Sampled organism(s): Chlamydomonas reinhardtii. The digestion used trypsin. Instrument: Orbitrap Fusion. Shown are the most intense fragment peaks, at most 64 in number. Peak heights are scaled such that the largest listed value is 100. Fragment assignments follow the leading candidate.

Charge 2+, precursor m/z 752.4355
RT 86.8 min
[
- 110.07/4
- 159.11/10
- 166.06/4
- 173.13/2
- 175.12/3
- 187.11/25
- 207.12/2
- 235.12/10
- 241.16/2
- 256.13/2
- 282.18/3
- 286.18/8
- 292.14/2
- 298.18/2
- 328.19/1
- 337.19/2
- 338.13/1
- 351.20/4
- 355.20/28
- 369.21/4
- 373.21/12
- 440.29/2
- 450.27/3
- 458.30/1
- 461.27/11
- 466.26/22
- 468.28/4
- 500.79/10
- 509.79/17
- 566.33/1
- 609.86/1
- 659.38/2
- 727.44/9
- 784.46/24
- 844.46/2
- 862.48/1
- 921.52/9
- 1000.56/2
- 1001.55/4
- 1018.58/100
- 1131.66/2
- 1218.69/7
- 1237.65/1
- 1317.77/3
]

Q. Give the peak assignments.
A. 110.07 imm(H), 159.11 a2, 175.12 y1, 187.11 b2, 207.12 internal PH-CO, 235.12 internal PH, 286.18 b3, 292.14 internal PHG, 298.18 internal SIP, 355.20 b4-H2O, 373.21 b4, 461.27 y9²⁺, 468.28 b5-H2O, 500.79 y10-H2O²⁺, 509.79 y10²⁺, 566.33 y11²⁺, 659.38 y13²⁺, 727.44 y7, 784.46 y8, 921.52 y9, 1000.56 y10-H2O, 1001.55 y10-NH3, 1018.58 y10, 1131.66 y11, 1218.69 y12, 1317.77 y13

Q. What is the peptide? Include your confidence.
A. SVVSIPHGPSIIAAR (confidence 99%)